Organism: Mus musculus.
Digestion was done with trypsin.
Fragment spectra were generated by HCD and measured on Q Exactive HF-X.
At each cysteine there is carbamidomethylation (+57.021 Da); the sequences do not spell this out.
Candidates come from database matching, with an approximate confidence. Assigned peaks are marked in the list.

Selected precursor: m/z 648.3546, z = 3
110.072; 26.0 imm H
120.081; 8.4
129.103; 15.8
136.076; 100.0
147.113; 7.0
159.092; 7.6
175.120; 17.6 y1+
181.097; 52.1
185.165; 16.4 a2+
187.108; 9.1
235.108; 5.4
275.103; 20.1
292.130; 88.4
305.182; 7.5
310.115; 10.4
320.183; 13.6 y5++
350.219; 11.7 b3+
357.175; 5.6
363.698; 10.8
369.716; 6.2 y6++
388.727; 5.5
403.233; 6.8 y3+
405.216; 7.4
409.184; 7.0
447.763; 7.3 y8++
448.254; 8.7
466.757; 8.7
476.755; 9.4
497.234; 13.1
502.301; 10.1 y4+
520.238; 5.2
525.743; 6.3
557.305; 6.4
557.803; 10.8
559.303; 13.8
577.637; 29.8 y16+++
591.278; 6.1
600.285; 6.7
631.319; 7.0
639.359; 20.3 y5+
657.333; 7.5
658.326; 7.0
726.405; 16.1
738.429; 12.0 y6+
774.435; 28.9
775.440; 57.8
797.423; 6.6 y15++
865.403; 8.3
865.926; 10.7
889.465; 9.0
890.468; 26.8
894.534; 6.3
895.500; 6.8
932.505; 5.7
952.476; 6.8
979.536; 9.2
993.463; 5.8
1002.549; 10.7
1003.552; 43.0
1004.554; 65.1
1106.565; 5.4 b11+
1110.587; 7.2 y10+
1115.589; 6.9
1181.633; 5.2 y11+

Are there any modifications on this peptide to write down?
Yes. To report: deamidation on N10.

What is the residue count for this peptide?
It has 18 residues.

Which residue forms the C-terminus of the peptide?
Residue: arginine (R).

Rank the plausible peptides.
1) VIHGNQIATN[Deamidated]GVVHVIDR | fairly high, 90%